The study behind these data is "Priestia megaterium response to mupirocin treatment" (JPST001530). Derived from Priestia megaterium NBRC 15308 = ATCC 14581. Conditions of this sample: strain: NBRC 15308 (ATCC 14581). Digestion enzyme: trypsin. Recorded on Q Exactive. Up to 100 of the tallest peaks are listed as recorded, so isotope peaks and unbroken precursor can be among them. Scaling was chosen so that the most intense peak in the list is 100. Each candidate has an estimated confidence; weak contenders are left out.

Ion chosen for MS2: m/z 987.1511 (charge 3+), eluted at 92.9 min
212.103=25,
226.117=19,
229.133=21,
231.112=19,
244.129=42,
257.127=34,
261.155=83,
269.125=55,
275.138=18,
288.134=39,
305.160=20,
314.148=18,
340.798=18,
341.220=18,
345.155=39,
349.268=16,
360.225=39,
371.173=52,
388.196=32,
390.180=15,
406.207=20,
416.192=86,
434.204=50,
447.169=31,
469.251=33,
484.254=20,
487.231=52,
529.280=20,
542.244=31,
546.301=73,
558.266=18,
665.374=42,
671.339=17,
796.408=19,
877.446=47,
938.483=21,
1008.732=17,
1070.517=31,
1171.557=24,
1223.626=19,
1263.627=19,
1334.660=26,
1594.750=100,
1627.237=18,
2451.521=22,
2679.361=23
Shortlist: {"GGFTAIAAMPNTRPVPDTVEQMEWVNK": 0.90}
Formula: C130H203N35O40S2; Share of listed intensity explained: 49%; Bond coverage: 7 of 26
Labelled peaks:
mz,ion
261.155,y2
360.225,y3
546.301,y4
1263.627,y10
1070.517,y18++
1171.557,y20++
434.204,b5
244.129,y2-NH3
345.155,b4-H2O
416.192,b5-H2O
529.280,b6-H2O
671.339,b8-H2O
406.207,a5
371.173,AAMP internal
447.169,MEW internal
469.251,PNTR internal
542.244,PDTVE internal
665.374,PNTRPV internal